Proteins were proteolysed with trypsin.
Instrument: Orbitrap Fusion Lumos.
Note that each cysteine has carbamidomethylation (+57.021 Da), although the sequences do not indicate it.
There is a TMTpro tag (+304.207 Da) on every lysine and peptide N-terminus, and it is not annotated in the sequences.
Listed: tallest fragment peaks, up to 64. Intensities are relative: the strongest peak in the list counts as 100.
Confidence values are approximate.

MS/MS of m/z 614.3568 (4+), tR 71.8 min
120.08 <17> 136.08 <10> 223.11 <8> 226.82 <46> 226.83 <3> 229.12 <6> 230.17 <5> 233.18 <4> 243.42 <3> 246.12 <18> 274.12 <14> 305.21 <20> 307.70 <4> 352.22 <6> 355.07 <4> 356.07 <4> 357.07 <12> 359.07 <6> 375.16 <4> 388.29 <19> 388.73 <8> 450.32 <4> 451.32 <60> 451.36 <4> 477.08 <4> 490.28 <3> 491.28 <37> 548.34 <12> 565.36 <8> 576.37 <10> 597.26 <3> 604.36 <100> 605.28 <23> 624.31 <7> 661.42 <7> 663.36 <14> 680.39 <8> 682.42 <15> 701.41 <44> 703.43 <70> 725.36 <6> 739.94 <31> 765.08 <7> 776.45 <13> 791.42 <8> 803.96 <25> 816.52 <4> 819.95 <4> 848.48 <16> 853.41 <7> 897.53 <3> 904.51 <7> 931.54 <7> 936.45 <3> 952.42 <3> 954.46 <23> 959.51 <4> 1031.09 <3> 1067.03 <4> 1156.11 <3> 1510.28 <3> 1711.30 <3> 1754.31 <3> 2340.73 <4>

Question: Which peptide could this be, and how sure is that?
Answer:
1. GELVLDKDQFSYK, probability 0.99

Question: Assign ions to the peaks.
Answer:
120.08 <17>[imm F] 136.08 <10>[imm Y] 223.11 <8>[none] 226.82 <46>[none] 226.83 <3>[none] 229.12 <6>[internal-LD] 230.17 <5>[none] 233.18 <4>[none] 243.42 <3>[none] 246.12 <18>[none] 274.12 <14>[none] 305.21 <20>[tag ion] 307.70 <4>[y2^2] 352.22 <6>[none] 355.07 <4>[none] 356.07 <4>[none] 357.07 <12>[none] 359.07 <6>[none] 375.16 <4>[none] 388.29 <19>[none] 388.73 <8>[none] 450.32 <4>[none] 451.32 <60>[y1] 451.36 <4>[none] 477.08 <4>[none] 490.28 <3>[none] 491.28 <37>[b2] 548.34 <12>[internal-DK] 565.36 <8>[none] 576.37 <10>[a3] 597.26 <3>[none] 604.36 <100>[b3] 605.28 <23>[none] 624.31 <7>[none] 661.42 <7>[internal-LDK] 663.36 <14>[internal-DKD] 680.39 <8>[none] 682.42 <15>[b7^2] 701.41 <44>[y3] 703.43 <70>[b4] 725.36 <6>[none] 739.94 <31>[b8^2] 765.08 <7>[none] 776.45 <13>[internal-LDKD] 791.42 <8>[internal-DKDQ] 803.96 <25>[b9^2] 816.52 <4>[b5] 819.95 <4>[y8^2] 848.48 <16>[y4] 853.41 <7>[none] 897.53 <3>[none] 904.51 <7>[none] 931.54 <7>[b6] 936.45 <3>[none] 952.42 <3>[none] 954.46 <23>[none] 959.51 <4>[y5-17] 1031.09 <3>[none] 1067.03 <4>[none] 1156.11 <3>[none] 1510.28 <3>[none] 1711.30 <3>[none] 1754.31 <3>[none] 2340.73 <4>[none]

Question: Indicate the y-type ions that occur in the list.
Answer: y1, y2, y3, y4 and y8.

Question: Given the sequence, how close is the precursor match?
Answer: Calc. m/z 614.3570, error -0.3 ppm.

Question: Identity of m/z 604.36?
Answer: m/z 604.36 is assigned as b3, that is, the first 3 residues (GEL), charge 1+.

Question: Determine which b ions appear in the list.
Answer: b2, b3, b4, b5, b6, b7, b8 and b9.